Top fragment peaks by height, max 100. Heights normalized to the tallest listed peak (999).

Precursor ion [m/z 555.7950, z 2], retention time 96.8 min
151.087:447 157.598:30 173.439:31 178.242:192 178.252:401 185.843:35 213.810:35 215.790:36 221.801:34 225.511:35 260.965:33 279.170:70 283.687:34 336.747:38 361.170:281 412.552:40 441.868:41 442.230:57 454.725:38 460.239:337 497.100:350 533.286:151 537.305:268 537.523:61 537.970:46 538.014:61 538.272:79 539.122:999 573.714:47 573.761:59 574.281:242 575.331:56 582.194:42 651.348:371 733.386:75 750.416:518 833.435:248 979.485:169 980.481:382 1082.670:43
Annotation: 361.17 is y3, 460.24 is y4, 574.28 is y5, 537.31 is b4, 651.35 is b5, 750.42 is b6, 979.49 is b8, 442.23 is y4-18, 733.39 is b6-17
Likeliest peptide: FYLLNVDNI, almost certain, 99%
Chemical formula: C53H79N11O15; Precursor mass error: -0.2 ppm; Share of listed intensity explained: 36%; Backbone bonds with an ion: 4 of 8; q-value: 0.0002; Protein: Amyloid protein-binding protein 2 (APPBP2, Q92624); Residues whose order the peaks leave open: F1-L4, D7-N8

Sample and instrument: The sample derives from Homo sapiens. Proteolytic digestion was not part of the sample preparation. How were the ions fragmented? By CID.